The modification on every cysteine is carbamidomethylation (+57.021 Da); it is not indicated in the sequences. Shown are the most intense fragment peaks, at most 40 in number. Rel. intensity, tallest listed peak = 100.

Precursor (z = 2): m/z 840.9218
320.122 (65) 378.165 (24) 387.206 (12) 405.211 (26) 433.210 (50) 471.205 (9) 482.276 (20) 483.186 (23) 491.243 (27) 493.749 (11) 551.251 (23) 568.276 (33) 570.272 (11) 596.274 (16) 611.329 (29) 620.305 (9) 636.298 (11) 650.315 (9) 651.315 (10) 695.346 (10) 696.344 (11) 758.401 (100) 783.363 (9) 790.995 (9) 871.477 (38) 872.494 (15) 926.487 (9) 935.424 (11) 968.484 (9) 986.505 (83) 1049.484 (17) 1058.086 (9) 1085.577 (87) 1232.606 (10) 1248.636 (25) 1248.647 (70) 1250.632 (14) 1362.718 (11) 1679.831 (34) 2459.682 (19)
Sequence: GDFIYVDIFEGHLR
Chance of being right: 0.99
Alternatives: none close
Error: -1.0 ppm
Backbone bonds with an ion: 8 of 13
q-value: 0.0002
From protein: Chondroitin sulfate proteoglycan 4 (CSPG4, Q6UVK1)
Protein positions: 248-261
Neutral mass: 1679.829 Da
Marked peaks:
| m/z | ion |
|---|---|
| 320.122 | b3 |
| 378.165 | int YVD |
| 405.211 | a4 |
| 433.210 | b4 |
| 482.276 | y4 |
| 493.749 | y8²⁺ |
| 568.276 | a5 |
| 596.274 | b5 |
| 611.329 | y5 |
| 695.346 | b6 |
| 758.401 | y6 |
| 871.477 | y7 |
| 968.484 | y8-H2O |
| 986.505 | y8 |
| 1085.577 | y9 |
| 1248.636 | y10 |

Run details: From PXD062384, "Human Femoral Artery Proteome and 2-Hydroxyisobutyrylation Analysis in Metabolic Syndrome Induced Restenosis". Species of origin: Homo sapiens. The digest was prepared with trypsin. Instrument used: timsTOF Pro. Note that fragments of known charge are reported as if singly charged.